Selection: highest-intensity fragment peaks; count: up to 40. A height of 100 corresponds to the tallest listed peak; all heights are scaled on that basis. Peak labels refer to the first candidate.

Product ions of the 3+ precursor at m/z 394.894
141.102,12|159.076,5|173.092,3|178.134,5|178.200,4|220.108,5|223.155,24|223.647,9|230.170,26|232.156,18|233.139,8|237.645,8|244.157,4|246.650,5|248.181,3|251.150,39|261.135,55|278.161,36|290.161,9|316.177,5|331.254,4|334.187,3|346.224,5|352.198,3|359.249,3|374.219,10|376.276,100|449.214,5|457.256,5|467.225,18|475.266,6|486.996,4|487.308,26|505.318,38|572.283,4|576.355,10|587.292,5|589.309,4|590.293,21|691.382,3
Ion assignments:
  223.155 a2
  230.170 cleaved tag
  233.139 b2-H2O
  237.645 b4-H2O++
  244.157 y2-H2O++
  246.650 b4++
  251.150 b2
  359.249 y1-NH3
  376.276 y1
  475.266 b4-NH3
  487.308 y2-H2O
  505.318 y2
  576.355 y3
  589.309 b5-H2O
  590.293 b5-NH3
  691.382 y4
Match: LHQLDAEK[+229.1629] (prob. 98%)
Modified residues: a TMT 6/10/11-plex tag on K8
Chemical formula: C49[13C]4H88N13[15N]O16
Theoretical neutral mass: 1181.6607 Da
Share of listed intensity explained: 58%
Bond coverage: 5 of 7
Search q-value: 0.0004
Organism: Mus musculus
Order not shown by the fragments: L1-H2, Q3-L4

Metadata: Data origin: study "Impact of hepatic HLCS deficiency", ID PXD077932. The sample derives from Mus musculus. Sample conditions: run type: fraction series; material: liver; genotype: Hlcs floxed; time: 24 h fasted; tmt mix: eGFP-injected control and iCre-injected Hlcs liver knockout; fraction: 12. The protease used was trypsin. Spectra were acquired by HCD fragmentation; the instrument was Orbitrap Fusion Lumos.